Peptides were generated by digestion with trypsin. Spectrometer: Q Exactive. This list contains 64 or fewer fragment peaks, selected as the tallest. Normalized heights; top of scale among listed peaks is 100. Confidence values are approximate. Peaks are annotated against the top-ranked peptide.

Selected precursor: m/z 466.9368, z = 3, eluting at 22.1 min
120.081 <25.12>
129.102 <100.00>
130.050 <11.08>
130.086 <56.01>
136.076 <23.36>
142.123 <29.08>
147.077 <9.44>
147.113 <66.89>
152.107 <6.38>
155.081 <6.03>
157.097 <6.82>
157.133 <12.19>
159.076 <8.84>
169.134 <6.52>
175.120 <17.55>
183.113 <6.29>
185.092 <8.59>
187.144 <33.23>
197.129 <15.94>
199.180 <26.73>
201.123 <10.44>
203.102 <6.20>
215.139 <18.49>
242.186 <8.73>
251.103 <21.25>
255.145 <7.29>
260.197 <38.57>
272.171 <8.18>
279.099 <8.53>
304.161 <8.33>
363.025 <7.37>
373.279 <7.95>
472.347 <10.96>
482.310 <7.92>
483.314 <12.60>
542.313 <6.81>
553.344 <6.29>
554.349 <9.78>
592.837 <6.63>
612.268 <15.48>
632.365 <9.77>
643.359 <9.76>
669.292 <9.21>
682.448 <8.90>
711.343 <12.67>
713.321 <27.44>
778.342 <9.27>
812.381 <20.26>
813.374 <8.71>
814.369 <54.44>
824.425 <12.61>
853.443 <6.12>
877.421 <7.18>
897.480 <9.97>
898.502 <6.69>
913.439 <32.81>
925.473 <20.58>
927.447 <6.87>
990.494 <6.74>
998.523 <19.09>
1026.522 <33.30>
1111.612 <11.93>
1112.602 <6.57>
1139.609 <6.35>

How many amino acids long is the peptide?
13 amino acid residues.

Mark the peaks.
mz,ion
147.113,y1 +K
260.197,y2 +I
373.279,y3 +L
187.144,y3^2+
472.347,y4 +V
542.313,y10^2+
592.837,y11^2+ +T
643.359,y12^2+ +T
215.139,b2 +IT
927.447,b9
1026.522,b10 +V
1139.609,b11 +L
129.102,y1-H2O
130.086,y1-NH3
242.186,y2-H2O
197.129,b2-H2O
998.523,a10
1111.612,a11

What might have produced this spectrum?
ITTPREGGDVLIK [firm]

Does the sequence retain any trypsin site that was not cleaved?
1 missed, following R5.

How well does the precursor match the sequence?
The expected m/z is 466.9366, making the error +0.5 ppm.

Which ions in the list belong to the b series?
b2, b9, b10 and b11.